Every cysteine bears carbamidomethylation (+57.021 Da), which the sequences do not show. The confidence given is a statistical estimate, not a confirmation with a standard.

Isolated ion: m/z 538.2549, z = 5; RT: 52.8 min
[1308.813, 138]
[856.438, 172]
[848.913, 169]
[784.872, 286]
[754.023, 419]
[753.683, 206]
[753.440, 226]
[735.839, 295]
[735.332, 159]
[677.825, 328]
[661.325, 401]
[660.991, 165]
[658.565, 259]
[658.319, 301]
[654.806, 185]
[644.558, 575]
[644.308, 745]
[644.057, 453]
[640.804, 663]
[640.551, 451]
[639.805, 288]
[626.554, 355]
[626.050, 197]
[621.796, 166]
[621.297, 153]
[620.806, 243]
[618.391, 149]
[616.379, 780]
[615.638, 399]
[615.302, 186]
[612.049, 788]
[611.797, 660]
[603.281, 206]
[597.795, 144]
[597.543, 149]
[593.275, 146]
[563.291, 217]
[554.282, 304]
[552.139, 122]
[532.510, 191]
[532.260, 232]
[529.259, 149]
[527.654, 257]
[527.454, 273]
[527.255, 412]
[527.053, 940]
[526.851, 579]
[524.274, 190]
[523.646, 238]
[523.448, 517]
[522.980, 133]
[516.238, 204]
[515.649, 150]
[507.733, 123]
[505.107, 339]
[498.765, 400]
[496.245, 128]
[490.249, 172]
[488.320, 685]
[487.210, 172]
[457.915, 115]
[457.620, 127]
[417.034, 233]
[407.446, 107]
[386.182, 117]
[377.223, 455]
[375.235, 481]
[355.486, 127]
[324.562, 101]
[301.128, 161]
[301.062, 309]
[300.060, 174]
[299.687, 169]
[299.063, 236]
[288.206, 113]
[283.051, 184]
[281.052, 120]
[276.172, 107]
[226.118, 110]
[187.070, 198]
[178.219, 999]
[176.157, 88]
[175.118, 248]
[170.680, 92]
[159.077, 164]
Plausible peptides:
1) ADK(gg)DYHFKVDNDENEHQLSLR, 90%
2) ADKDYHFK(gg)VDNDENEHQLSLR, 10%
Same sequence; the site is what is uncertain.
Mass error: +0.4 ppm | Bonds covered: 17 of 20 | Protein's organism: Homo sapiens | Observed mass: 2686.238 Da
Peak labels (first sequence):
175.12: y1
288.21: y2
375.24: y3
488.32: y4
616.38: y5
753.44: y6
377.22: y6^2
498.77: y8^2
563.29: y9^2
620.81: y10^2
677.83: y11^2
735.33: y12^2
784.87: y13^2
848.91: y14^2
615.30: y15^3
660.99: y16^3
753.68: y18^3
187.07: b2
299.69: y5-H2O^2
490.25: y8-NH3^2
554.28: y9-H2O^2
611.80: y10-H2O^2
487.21: b7-H2O^2
658.32: b10-H2O^2
159.08: a2
615.64: y15^3 M+1
754.02: y18^3 M+1

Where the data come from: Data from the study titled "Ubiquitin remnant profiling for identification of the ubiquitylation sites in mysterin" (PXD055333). The sample analysed here came from Homo sapiens. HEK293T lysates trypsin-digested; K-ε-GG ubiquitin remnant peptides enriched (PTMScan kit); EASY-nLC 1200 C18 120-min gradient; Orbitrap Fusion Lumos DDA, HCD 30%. Experimental condition: strain: HEK293T; material: cells; genotype: mysterin RZ finger mutant (H4509A) overexpression; extract: K-ε-GG ubiquitin remnant peptide enrichment. For digestion, trypsin was used. Which instrument and fragmentation? Orbitrap Fusion Lumos and HCD.